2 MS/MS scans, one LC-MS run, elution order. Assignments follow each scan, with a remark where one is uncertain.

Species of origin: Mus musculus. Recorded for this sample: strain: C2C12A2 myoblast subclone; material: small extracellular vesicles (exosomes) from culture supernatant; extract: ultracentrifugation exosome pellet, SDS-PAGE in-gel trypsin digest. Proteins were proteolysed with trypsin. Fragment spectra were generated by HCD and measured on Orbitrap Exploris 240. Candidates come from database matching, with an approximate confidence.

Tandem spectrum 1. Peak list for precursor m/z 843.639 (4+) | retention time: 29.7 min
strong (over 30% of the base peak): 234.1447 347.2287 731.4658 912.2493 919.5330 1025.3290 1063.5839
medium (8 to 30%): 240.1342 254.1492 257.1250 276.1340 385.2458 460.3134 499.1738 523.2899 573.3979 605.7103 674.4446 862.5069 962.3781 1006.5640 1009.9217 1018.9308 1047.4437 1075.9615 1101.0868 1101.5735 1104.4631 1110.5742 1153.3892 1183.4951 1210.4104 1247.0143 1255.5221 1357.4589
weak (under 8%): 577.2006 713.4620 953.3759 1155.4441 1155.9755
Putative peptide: ESESC[Propionamide]DC[Propionamide]LQGFQLTH[Oxidation]SLGGGTGSGMGTLLISK [30%]
Assignments: 234.14 = y2, 276.13 = int(FQ), 347.23 = y3, 385.25 = int(GTLL), 460.31 = y4, 523.29 = y11-H2O 2+, 573.40 = y5, 674.44 = y6, 713.46 = y7-H2O, 731.47 = y7, 862.51 = y8, 919.53 = y9, 953.38 = b16-H2O 2+, 1006.56 = y10, 1009.92 = b17-H2O 2+, 1018.93 = b17 2+, 1047.44 = b18 2+, 1063.58 = y11, 1075.96 = b19 2+, 1104.46 = b20 2+, 1183.50 = b22 2+, 1247.01 = b24-NH3 2+, 1255.52 = b24 2+

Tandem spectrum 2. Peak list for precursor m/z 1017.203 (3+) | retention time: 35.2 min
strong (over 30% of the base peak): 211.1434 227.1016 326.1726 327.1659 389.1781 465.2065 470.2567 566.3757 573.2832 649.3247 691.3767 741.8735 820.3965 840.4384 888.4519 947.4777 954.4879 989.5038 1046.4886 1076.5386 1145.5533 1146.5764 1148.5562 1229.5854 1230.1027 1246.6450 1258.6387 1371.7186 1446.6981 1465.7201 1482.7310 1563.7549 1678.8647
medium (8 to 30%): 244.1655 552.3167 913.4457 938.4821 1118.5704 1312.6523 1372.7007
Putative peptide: none found